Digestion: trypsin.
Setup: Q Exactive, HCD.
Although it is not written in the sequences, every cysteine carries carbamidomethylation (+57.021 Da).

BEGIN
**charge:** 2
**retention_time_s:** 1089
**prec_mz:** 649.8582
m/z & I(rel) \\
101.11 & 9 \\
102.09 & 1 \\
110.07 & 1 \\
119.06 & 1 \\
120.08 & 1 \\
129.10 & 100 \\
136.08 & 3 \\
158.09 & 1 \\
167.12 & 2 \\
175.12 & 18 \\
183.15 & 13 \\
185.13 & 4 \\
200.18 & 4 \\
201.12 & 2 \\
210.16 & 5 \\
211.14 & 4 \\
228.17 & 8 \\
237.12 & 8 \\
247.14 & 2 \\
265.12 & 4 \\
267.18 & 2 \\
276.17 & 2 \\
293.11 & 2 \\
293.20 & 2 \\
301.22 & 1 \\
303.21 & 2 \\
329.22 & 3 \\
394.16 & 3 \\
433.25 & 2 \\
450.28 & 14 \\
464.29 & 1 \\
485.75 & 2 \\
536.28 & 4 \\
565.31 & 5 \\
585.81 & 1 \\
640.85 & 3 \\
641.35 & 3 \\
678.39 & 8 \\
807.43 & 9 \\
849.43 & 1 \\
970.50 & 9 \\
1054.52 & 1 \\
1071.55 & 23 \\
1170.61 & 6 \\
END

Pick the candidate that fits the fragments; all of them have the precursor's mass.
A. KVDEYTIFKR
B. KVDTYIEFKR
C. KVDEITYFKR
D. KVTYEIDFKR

Select D (KVTYEIDFKR). Counting the matched b and y ions gives 9 for A, 9 for B, 9 for C and 15 for D.

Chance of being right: 0.99
Fragment assignments:
ion	m/z
y1+	175.12
y2+	303.21
y3+	450.28
y4+	565.31
y5+	678.39
y6+	807.43
y7+	970.50
y7++	485.75
y8+	1071.55
y8++	536.28
y9+	1170.61
y9++	585.81
b2+	228.17
b3+	329.22
b7+	849.43
y1-NH3+	158.09
y3-NH3+	433.25
y8-NH3+	1054.52
b2-H2O+	210.16
b2-NH3+	211.14
a1+	101.11
a2+	200.18
a3+	301.22
p-H2O++	640.85
p-NH3++	641.35
int(VT)	201.12
int(TY-CO)	237.12
int(TY)	265.12
int(FK)	276.17
int(YE)	293.11
int(TYE)	394.16
Imm-F	120.08
Imm-Y	136.08